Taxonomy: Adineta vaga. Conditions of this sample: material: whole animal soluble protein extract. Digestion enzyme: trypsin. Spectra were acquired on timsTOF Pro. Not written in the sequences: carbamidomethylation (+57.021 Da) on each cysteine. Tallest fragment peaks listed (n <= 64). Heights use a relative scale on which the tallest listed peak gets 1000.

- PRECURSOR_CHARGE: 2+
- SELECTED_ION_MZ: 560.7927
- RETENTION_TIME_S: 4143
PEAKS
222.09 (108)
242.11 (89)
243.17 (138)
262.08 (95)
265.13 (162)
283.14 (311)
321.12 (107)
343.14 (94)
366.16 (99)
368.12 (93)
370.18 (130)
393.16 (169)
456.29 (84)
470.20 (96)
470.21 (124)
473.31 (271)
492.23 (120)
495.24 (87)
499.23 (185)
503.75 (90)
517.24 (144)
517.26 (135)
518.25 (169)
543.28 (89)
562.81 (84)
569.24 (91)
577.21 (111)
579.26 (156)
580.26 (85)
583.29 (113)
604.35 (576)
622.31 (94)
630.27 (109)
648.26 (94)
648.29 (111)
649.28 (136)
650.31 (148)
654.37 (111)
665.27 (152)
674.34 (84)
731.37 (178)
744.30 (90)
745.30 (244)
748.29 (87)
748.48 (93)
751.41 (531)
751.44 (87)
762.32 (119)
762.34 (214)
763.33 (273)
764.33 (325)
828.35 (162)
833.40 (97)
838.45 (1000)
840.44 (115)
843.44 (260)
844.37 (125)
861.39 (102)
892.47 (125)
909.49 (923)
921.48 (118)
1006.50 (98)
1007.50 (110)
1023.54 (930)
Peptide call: PNASFMNVLK
Assignment confidence: high
Mods: none
Error: -3.4 ppm
Cleavages seen: 8 of 9
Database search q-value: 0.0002
Precursor neutral mass: 1119.571 Da
Cleavage: one end was not made by the enzyme
Order not shown by the fragments: L9-K10
Assigned peaks:
- y7, 838.45
- y9, 1023.54
- y8, 909.49
- y5, 604.35
- y6, 751.41
- b3, 283.14
- y4, 473.31
- b7-NH3, 745.30
- b5-H2O, 499.23
- internal FMN, 393.16
- b3-H2O, 265.13
- b5, 517.24
- y2-NH3, 243.17
- b4, 370.18
- b8-NH3, 844.37
- y8-NH3, 892.47
- internal FMNV, 492.23
- b7, 762.32
- b6, 648.29
- y9-NH3 13C, 1007.50
- b6-H2O, 630.27
- b8, 861.39
- y9-NH3, 1006.50
- a8, 833.40
- y9-NH3^2+, 503.75
- b7-H2O, 744.30
- y4-NH3, 456.29